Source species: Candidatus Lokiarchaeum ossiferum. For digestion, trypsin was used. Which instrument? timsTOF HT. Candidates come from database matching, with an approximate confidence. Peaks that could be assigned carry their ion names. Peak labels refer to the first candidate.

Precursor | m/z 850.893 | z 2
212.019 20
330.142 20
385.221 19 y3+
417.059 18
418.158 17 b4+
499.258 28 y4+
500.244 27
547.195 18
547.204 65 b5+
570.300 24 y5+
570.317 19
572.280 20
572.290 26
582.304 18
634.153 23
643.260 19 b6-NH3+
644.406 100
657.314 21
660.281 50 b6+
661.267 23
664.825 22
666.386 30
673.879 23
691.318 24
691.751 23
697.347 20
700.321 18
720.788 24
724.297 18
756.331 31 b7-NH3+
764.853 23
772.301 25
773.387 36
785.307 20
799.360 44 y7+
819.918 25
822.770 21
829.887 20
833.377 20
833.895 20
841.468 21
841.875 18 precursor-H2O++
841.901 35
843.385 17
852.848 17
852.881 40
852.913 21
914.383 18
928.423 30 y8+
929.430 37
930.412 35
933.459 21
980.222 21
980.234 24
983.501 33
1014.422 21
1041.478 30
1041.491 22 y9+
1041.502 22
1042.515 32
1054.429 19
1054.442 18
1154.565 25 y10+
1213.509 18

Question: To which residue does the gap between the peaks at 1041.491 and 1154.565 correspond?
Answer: The gap amounts to 113.074; the matching residue is leucine or isoleucine (L/I) at residue mass 113.084.

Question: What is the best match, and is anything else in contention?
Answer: SSENEIIENDANTHK (99%)

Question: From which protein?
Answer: CBM20 domain-containing protein (NEF87_002622, A0ABY6HS43), residues 168 to 182.

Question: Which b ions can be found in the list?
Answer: b4, b5 and b6.

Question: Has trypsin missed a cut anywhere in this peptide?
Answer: No, none.

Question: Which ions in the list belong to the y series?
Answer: y3, y4, y5, y7, y8, y9 and y10.